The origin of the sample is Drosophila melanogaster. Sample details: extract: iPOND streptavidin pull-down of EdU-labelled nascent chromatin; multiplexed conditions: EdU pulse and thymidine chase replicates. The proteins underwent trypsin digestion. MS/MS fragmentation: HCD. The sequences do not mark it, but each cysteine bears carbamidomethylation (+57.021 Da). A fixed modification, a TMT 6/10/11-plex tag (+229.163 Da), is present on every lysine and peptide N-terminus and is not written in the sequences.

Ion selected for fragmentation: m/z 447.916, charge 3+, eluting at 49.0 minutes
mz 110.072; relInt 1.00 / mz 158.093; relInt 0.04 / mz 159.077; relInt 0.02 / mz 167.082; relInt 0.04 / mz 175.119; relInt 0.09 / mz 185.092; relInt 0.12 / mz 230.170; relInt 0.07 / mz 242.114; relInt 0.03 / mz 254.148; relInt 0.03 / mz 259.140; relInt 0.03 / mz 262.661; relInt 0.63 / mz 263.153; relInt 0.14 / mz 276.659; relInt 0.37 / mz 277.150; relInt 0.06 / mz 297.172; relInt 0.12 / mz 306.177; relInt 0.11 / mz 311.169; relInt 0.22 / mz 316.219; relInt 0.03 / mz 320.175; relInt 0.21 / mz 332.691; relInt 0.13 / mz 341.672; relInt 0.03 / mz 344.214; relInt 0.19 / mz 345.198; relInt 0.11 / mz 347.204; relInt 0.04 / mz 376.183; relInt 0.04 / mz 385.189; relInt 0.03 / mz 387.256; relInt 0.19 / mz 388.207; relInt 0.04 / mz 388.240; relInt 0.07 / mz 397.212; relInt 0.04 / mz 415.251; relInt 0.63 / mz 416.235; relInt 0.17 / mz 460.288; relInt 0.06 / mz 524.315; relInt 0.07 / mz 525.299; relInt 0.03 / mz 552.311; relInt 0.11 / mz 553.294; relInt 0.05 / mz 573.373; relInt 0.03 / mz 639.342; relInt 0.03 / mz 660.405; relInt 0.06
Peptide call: DAHQ[+0.9840]SLLATR (confident, 99%)
Mods: deamidation on Q4; Elemental formula: C54[13C]4H97N16[15N]O19; Calculated monoisotopic mass: 1340.7251 Da; Intensity explained: 36%; Backbone bonds with an ion: 8 of 9; From protein: Pyruvate carboxylase (Pcb, Q0E9E2); Measured neutral mass: 1340.726 Da
Explained peaks: 110.072 (imm. H); 416.235 (b2); 345.198 (b1); 175.119 (y1); 388.240 (a2); 230.170 (whole tag); 460.288 (y4); 660.405 (y6); 277.150 (b3²⁺); 553.294 (b3); 347.204 (y3); 158.093 (y1-NH3); 376.183 (b5-H2O²⁺); 259.140 (y2-NH3); 525.299 (a3); 385.189 (b5²⁺); 341.672 (b4²⁺); 573.373 (y5)